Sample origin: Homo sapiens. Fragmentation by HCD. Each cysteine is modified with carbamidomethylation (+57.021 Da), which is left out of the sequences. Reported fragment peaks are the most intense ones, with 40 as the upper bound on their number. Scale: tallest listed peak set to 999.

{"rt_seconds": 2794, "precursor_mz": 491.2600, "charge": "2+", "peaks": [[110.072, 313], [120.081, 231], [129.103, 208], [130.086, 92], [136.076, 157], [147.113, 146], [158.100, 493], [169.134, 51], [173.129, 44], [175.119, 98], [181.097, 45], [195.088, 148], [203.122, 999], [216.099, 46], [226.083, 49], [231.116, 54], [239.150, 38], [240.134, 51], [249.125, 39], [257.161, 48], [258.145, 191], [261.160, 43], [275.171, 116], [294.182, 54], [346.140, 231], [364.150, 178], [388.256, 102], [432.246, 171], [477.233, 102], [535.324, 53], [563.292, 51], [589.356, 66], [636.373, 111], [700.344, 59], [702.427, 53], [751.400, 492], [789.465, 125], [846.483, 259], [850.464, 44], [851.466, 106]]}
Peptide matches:
1. MVDTFLQK 0.99
Formula: C44H72N10O13S | Mass error: +5.4 ppm | Cleavages seen: 7 of 7 | Protein: Polyamine-modulated factor 1 (PMF1, Q6P1K2) | Protein positions: 41-48 | Neutral mass: 980.505 Da
Fragment matches:
203.122	a2
751.400	y6
120.081	F immonium
346.140	b3
129.103	y1-H2O
258.145	y2-NH3
364.150	internal DTF
147.113	y1
275.171	y2
636.373	y5
477.233	internal DTFL
388.256	y3
130.086	y1-NH3
231.116	b2
535.324	y4
257.161	y2-H2O
850.464	y7
261.160	internal FL
249.125	internal TF